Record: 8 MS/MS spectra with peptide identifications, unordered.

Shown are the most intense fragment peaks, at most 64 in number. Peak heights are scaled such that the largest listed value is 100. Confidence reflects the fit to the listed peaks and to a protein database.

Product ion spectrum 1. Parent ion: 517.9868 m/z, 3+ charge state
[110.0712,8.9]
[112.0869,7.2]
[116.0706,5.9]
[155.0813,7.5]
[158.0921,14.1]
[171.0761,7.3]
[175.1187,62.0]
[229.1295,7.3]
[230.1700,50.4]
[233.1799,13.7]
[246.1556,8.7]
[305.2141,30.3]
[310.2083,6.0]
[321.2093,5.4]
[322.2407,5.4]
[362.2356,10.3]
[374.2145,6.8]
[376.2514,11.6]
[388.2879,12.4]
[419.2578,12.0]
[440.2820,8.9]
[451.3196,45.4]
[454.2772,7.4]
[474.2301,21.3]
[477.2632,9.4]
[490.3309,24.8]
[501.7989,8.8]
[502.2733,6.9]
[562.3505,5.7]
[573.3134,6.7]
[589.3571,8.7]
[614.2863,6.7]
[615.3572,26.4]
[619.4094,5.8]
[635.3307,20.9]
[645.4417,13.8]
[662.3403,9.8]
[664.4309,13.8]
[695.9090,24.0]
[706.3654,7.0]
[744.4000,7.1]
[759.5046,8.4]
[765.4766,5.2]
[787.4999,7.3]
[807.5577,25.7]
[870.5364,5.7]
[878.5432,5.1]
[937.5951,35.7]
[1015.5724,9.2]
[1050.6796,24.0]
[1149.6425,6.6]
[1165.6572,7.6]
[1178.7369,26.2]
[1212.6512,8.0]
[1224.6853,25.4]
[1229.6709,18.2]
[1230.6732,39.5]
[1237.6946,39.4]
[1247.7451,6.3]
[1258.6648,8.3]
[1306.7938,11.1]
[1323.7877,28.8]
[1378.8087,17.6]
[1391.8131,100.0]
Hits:
#1 (tmtpro)-AK(tmtpro)ELQQAR (confident)
Peak annotations: [(175.1187, "y1"), (246.1556, "y2"), (374.2145, "y3"), (502.2733, "y4"), (615.3572, "y5"), (744.4000, "y6"), (376.2514, "b1"), (937.5951, "b3"), (1050.6796, "b4"), (1178.7369, "b5"), (1306.7938, "b6"), (158.0921, "y1-NH3"), (229.1295, "y2-NH3"), (112.0869, "immonium R-NH3"), (305.2141, "tag ion")]

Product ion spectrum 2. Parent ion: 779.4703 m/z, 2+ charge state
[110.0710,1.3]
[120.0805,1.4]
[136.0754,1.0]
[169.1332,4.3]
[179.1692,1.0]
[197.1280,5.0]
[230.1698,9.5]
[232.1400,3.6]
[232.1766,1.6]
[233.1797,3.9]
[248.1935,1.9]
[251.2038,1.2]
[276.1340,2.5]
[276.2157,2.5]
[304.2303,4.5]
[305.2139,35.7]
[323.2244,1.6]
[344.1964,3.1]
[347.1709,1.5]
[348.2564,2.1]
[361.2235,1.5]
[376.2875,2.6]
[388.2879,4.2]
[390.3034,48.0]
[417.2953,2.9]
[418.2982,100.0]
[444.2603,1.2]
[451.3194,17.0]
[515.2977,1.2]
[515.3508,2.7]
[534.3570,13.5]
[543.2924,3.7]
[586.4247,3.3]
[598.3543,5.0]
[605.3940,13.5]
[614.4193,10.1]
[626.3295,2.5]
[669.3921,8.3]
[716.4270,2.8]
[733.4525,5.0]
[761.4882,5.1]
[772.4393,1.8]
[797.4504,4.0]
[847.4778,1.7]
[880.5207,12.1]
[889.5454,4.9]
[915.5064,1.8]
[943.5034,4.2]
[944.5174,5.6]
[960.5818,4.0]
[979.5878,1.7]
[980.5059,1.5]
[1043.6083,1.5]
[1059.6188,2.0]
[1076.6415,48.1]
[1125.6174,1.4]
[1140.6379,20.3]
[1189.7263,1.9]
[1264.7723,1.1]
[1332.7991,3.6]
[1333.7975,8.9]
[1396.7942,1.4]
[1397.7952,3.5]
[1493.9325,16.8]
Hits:
#1 (tmtpro)-IPVFQAM(ox)K(tmtpro) (confident)
Peak annotations: [(451.3194, "y1"), (598.3543, "y2"), (669.3921, "y3"), (797.4504, "y4"), (944.5174, "y5"), (1140.6379, "y7"), (418.2982, "b1"), (515.3508, "b2"), (614.4193, "b3"), (761.4882, "b4"), (889.5454, "b5"), (960.5818, "b6"), (534.3570, "y2-CH4SO"), (605.3940, "y3-CH4SO"), (733.4525, "y4-CH4SO"), (880.5207, "y5-CH4SO"), (979.5878, "y6-CH4SO"), (1076.6415, "y7-CH4SO"), (390.3034, "a1"), (586.4247, "a3"), (169.1332, "internal PV-CO"), (197.1280, "internal PV"), (276.1340, "internal FQ"), (344.1964, "internal PVF"), (347.1709, "internal FQA"), (543.2924, "internal PVFQA"), (120.0805, "immonium F"), (305.2139, "tag ion")]

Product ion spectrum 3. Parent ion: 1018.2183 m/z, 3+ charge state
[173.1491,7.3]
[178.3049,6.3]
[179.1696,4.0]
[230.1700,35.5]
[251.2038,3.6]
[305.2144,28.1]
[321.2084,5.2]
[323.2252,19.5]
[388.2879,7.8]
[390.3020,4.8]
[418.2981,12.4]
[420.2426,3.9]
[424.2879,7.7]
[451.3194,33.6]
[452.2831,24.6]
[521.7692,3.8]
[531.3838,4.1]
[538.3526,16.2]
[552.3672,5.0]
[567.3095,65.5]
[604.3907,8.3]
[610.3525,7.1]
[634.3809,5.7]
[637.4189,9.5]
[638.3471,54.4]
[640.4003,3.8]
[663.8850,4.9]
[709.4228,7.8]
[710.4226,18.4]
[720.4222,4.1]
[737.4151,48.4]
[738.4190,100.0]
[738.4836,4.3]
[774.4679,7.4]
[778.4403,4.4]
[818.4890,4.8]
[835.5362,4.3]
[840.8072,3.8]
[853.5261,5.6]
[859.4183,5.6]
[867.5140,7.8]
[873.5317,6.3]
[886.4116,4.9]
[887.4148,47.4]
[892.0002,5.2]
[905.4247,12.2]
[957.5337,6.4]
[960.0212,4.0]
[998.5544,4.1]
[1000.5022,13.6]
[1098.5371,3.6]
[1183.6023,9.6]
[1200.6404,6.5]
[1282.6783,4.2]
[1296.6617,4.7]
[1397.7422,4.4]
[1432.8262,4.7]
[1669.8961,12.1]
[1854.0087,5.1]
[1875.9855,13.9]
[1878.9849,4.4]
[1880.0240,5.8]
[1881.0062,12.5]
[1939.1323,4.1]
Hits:
#1 (tmtpro)-SELK(tmtpro)MEIDDLASNMETVSK(tmtpro) (probable)
Peak annotations: [(451.3194, "y1"), (538.3526, "y2"), (637.4189, "y3"), (867.5140, "y5"), (998.5544, "y6"), (634.3809, "b3"), (663.8850, "b6²⁺"), (720.4222, "b7²⁺"), (1669.8961, "b9"), (892.0002, "b10²⁺"), (1854.0087, "b11"), (305.2144, "tag ion")]

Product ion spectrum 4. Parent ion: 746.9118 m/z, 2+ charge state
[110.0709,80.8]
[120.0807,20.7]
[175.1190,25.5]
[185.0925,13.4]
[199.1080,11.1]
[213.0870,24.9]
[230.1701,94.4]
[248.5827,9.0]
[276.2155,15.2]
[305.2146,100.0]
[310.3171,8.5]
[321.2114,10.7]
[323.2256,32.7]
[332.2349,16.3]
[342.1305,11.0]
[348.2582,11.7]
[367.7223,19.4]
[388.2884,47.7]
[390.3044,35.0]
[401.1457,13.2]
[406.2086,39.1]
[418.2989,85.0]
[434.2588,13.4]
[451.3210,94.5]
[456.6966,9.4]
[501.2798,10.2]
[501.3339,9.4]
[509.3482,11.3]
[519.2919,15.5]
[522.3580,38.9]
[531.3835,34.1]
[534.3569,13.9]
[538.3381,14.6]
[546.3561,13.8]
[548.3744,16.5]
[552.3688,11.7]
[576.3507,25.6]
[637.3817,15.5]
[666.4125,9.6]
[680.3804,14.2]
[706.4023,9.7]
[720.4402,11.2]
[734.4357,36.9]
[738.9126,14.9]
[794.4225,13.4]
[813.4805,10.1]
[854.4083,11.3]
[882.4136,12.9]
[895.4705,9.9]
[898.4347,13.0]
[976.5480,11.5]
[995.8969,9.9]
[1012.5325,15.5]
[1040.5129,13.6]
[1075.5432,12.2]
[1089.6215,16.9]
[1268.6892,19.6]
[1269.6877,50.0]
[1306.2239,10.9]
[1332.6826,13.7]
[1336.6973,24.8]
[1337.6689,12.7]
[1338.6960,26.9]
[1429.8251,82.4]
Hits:
#1 [+304.2071]-LIC[+45.9877]NTM[+15.9949]K[+304.2071] (probable)
Peak annotations: [(451.3210, "y1"), (418.2989, "b1"), (531.3835, "b2"), (680.3804, "b3"), (794.4225, "b4"), (895.4705, "b5"), (534.3569, "y2-CH4SO"), (390.3044, "a1"), (305.2146, "tag ion")]

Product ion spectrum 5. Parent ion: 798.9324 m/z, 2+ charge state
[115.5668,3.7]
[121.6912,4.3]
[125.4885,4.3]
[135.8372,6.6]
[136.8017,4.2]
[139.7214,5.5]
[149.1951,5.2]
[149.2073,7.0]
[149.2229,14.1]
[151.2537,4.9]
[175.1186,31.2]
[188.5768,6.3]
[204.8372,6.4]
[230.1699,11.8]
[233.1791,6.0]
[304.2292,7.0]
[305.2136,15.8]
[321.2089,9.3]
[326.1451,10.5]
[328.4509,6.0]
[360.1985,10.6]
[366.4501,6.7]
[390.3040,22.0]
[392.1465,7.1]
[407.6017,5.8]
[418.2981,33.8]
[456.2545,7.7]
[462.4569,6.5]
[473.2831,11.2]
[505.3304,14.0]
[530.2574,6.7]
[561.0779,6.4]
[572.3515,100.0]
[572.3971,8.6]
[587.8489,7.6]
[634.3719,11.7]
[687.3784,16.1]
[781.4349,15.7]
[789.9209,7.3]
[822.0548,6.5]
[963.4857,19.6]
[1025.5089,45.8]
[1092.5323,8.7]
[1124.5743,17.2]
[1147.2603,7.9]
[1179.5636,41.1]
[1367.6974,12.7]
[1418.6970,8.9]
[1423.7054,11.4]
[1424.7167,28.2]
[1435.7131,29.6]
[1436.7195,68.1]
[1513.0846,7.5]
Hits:
#1 (tmtpro)-ISEFEDVIGQR (confident)
Peak annotations: [(175.1186, "y1"), (360.1985, "y3"), (473.2831, "y4"), (572.3515, "y5"), (687.3784, "y6"), (963.4857, "y8"), (1092.5323, "y9"), (1179.5636, "y10"), (418.2981, "b1"), (505.3304, "b2"), (634.3719, "b3"), (781.4349, "b4"), (1025.5089, "b6"), (1124.5743, "b7"), (456.2545, "y4-NH3"), (390.3040, "a1"), (789.9209, "prec-H2O²⁺"), (392.1465, "internal FED"), (305.2136, "tag ion")]

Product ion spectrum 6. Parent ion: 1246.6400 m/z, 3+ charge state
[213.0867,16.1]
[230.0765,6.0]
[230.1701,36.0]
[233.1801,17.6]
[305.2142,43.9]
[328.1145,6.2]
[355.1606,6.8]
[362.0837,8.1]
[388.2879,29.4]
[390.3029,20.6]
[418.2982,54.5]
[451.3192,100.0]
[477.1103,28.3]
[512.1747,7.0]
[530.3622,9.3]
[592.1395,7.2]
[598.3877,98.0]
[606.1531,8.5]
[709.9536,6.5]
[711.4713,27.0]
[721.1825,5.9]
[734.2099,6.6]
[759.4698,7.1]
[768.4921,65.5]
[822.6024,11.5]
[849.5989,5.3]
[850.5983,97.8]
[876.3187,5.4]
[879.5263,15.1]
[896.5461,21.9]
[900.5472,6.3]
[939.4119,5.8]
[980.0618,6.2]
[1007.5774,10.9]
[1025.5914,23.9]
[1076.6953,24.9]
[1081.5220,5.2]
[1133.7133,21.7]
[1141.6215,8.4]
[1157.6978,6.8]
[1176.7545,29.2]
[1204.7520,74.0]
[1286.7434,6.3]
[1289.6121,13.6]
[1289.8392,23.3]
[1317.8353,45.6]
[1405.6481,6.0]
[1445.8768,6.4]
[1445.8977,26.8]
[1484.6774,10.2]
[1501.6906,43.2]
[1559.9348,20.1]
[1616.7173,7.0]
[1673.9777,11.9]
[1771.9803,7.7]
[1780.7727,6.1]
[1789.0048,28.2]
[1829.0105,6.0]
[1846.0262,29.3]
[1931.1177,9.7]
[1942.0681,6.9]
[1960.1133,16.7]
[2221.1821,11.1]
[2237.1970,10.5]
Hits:
#1 [+304.2071]-IK[+304.2071]PEGAIQNNDGLYDPDC[+45.9877]DEQGLFK[+304.2071] (probable)
Peak annotations: [(451.3192, "y1"), (598.3877, "y2"), (711.4713, "y3"), (768.4921, "y4"), (896.5461, "y5"), (1025.5914, "y6"), (1289.6121, "y8"), (1501.6906, "y10"), (1616.7173, "y11"), (418.2982, "b1"), (850.5983, "b2"), (1076.6953, "b4"), (1133.7133, "b5"), (1204.7520, "b6"), (1317.8353, "b7"), (1445.8977, "b8"), (1559.9348, "b9"), (1673.9777, "b10"), (1789.0048, "b11"), (1846.0262, "b12"), (980.0618, "b13²⁺"), (2237.1970, "b15"), (879.5263, "y5-NH3"), (1007.5774, "y6-H2O"), (1484.6774, "y10-NH3"), (1771.9803, "b11-NH3"), (1829.0105, "b12-NH3"), (1942.0681, "b13-NH3"), (390.3029, "a1"), (822.6024, "a2"), (1176.7545, "a6"), (1289.8392, "a7"), (213.0867, "internal DP"), (230.0765, "internal ND"), (328.1145, "internal DPD"), (355.1606, "internal PEGA"), (362.0837, "internal PDC[+45.9877]"), (477.1103, "internal DPDC[+45.9877]"), (530.3622, "internal K[+304.2071]P"), (606.1531, "internal PDC[+45.9877]DE"), (734.2099, "internal PDC[+45.9877]DEQ"), (305.2142, "tag ion")]

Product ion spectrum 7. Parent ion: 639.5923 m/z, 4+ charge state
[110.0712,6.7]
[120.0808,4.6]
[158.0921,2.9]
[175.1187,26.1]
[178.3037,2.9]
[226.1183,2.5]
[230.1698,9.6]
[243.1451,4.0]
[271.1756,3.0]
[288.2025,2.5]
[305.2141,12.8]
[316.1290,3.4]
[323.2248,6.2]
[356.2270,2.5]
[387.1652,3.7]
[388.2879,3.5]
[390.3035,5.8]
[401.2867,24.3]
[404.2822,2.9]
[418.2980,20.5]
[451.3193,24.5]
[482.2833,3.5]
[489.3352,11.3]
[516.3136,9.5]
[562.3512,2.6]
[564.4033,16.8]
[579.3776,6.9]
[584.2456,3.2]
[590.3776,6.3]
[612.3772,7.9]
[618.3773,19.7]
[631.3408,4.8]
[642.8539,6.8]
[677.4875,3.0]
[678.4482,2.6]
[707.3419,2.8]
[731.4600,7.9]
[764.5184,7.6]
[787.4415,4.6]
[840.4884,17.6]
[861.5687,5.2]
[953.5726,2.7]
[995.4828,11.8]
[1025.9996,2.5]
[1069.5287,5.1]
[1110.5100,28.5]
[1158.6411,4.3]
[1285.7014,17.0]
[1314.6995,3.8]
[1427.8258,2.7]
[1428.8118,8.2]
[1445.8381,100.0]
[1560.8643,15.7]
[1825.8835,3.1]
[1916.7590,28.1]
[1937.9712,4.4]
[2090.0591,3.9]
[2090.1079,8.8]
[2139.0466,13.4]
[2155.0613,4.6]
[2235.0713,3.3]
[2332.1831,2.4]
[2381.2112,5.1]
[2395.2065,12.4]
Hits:
#1 [+304.2071]-IAELC[+45.9877]DDPK[+304.2071]ERDDILR (probable)
Peak annotations: [(175.1187, "y1"), (288.2025, "y2"), (401.2867, "y3"), (516.3136, "y4"), (631.3408, "y5"), (787.4415, "y6"), (1445.8381, "y9"), (1560.8643, "y10"), (1937.9712, "y13"), (1069.5287, "y15²⁺"), (418.2980, "b1"), (489.3352, "b2"), (618.3773, "b3"), (731.4600, "b4"), (995.4828, "b6"), (1110.5100, "b7"), (2155.0613, "b13"), (2381.2112, "b15"), (158.0921, "y1-NH3"), (271.1756, "y2-NH3"), (1427.8258, "y9-H2O"), (1428.8118, "y9-NH3"), (390.3035, "a1"), (590.3776, "a3"), (562.3512, "internal K[+304.2071]E"), (305.2141, "tag ion")]

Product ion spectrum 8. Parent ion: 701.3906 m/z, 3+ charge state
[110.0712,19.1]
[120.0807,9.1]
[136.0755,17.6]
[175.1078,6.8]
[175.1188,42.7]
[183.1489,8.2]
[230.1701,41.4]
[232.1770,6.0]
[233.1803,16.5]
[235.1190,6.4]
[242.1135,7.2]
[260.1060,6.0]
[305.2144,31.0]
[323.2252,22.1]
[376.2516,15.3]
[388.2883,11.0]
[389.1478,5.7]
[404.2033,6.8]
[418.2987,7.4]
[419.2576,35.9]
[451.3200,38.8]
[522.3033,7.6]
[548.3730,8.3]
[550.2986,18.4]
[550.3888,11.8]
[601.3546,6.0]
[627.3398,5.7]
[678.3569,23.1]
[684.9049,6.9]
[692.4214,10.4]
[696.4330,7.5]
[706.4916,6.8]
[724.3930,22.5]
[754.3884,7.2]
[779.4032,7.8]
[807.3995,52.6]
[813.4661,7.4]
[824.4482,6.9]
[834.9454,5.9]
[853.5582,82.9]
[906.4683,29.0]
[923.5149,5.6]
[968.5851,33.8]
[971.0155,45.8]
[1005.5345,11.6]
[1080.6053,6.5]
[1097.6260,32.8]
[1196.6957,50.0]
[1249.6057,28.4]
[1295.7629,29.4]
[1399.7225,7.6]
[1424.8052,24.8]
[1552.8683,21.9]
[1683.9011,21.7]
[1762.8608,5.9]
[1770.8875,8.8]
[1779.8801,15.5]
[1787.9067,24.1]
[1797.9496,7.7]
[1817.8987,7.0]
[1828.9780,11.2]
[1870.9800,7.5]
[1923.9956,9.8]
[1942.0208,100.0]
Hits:
#1 (tmtpro)-NMQEVVEDFK(tmtpro)VR (confident)
Peak annotations: [(175.1188, "y1"), (706.4916, "y3"), (853.5582, "y4"), (968.5851, "y5"), (1097.6260, "y6"), (1196.6957, "y7"), (1295.7629, "y8"), (1424.8052, "y9"), (1552.8683, "y10"), (1683.9011, "y11"), (419.2576, "b1"), (550.2986, "b2"), (678.3569, "b3"), (807.3995, "b4"), (906.4683, "b5"), (1005.5345, "b6"), (1249.6057, "b8"), (1828.9780, "b10"), (1080.6053, "y6-NH3"), (522.3033, "a2"), (779.4032, "a4"), (260.1060, "internal MQ"), (389.1478, "internal MQE"), (824.4482, "internal EDFK(tmtpro)"), (120.0807, "immonium F"), (305.2144, "tag ion")]

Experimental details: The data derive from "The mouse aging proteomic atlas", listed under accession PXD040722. The sample analysed here came from Mus musculus. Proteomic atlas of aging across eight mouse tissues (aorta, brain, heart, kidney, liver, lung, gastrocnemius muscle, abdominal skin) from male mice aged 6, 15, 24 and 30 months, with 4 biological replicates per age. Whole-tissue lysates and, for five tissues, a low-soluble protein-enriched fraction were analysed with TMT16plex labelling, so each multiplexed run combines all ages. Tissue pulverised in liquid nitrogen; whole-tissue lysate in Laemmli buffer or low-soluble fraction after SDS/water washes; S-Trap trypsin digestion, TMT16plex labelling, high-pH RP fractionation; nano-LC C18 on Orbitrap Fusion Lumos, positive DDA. The digest was prepared with trypsin. Source instrument: Orbitrap Fusion Lumos.